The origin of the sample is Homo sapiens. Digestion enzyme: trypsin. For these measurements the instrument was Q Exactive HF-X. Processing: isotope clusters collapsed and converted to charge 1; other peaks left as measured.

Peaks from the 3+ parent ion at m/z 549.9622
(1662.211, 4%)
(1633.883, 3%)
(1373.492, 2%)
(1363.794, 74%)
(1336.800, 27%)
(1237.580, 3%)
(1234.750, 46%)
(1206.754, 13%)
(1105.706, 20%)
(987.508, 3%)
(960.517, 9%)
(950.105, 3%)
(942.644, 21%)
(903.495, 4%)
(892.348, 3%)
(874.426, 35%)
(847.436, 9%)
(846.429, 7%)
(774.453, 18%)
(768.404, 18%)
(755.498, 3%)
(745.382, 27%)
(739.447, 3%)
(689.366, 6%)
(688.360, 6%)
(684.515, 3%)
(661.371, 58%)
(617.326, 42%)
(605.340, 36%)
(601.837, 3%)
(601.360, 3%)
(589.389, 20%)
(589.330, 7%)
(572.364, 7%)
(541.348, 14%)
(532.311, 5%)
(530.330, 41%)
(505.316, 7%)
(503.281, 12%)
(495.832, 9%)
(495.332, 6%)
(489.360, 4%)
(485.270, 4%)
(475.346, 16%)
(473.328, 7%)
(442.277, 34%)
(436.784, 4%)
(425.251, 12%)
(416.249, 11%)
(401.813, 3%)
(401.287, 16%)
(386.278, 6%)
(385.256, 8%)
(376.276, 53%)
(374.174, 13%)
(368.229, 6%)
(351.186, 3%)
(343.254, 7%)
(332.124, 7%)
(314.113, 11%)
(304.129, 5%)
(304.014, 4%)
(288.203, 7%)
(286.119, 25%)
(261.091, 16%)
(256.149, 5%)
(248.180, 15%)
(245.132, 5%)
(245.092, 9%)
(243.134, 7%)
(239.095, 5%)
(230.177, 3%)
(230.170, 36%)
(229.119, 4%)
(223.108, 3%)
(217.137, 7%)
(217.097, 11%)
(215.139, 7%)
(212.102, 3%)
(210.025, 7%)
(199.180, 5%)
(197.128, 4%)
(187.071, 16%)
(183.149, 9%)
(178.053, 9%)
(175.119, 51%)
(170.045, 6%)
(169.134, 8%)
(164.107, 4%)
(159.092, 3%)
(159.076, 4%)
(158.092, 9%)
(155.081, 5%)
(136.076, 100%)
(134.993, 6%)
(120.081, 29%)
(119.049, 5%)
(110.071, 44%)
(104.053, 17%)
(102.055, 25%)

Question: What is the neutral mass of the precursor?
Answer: 1646.865 Da, calculated as (m/z − 1.00728) × 3.

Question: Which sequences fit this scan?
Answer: {"[TMT6plex]-WSNAGELMELIR": "confident"}

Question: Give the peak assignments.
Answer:
102.055  Imm-E
104.053  Imm-M
158.092  y1-NH3
159.092  Imm-W
175.119  y1
230.170  intact tag
288.203  y2
374.174  ELM internal
401.287  y3
416.249  b1
485.270  b2-H2O
503.281  b2
530.330  y4
589.330  a3
617.326  b3
661.371  y5
688.360  b4
745.382  b5
774.453  y6
846.429  a6
874.426  b6
903.495  y7
960.517  y8
987.508  b7

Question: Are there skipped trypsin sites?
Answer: No.

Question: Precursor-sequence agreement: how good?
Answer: The error is -0.3 ppm, given a calculated m/z of 549.9624.

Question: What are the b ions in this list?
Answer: b1, b2, b3, b4, b5, b6 and b7.

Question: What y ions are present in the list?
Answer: y1, y2, y3, y4, y5, y6, y7 and y8.